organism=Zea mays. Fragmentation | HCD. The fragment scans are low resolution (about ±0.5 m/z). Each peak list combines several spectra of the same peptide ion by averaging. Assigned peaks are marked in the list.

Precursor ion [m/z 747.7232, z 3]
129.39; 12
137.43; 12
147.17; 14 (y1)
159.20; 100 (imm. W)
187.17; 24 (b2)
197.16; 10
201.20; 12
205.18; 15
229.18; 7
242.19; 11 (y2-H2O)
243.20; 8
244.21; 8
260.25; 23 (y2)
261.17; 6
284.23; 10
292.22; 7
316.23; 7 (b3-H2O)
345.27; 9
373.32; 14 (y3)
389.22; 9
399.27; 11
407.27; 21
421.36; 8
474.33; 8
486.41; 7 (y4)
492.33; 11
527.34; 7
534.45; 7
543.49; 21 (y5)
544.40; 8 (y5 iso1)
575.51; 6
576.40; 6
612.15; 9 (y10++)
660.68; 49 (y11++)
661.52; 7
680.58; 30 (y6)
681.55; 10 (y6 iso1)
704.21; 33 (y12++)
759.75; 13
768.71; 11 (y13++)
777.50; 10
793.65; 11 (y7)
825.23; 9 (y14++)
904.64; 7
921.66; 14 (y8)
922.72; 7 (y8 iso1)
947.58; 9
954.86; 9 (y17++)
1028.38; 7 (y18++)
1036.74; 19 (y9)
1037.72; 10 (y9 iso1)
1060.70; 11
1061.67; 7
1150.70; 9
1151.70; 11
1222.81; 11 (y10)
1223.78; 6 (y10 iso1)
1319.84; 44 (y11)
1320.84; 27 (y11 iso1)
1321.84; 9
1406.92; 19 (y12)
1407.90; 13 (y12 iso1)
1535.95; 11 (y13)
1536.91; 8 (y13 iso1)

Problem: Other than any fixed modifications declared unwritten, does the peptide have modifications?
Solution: No, there is none to report.

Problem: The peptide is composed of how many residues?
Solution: A total of 20 residues.

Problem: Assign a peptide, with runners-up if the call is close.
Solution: SVFGSDIESPWDQIHGLILK
Match confidence: firm, 99%

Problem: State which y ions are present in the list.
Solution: y1, y2, y3, y4, y5, y6, y7, y8, y9, y10, y11, y12, y13, y14, y17 and y18.

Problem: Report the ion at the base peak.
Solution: Assignment for m/z 159.20: imm. W, i.e. the immonium ion of tryptophan.

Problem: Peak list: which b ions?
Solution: b2.